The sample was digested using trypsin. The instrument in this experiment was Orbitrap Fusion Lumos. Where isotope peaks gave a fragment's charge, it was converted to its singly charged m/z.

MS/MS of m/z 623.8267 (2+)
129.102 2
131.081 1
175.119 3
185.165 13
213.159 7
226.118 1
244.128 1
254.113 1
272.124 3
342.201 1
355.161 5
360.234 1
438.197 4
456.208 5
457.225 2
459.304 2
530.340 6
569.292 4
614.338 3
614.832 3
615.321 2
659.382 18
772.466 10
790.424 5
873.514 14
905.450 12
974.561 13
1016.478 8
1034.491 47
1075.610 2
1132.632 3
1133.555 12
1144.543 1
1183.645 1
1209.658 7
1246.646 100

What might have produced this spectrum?
LVEDMENKIR
ID confidence: 99%

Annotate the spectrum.
1246.646,precursor
1034.491,y(8)
659.382,y(5)
185.165,a(2)
905.450,y(7)
1133.555,y(9)
1016.478,y(8)-H2O
213.159,b(2)
530.340,y(4)
790.424,y(6)
175.119,y(1)
457.225,b(4)
342.201,b(3)

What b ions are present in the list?
b2, b3 and b4.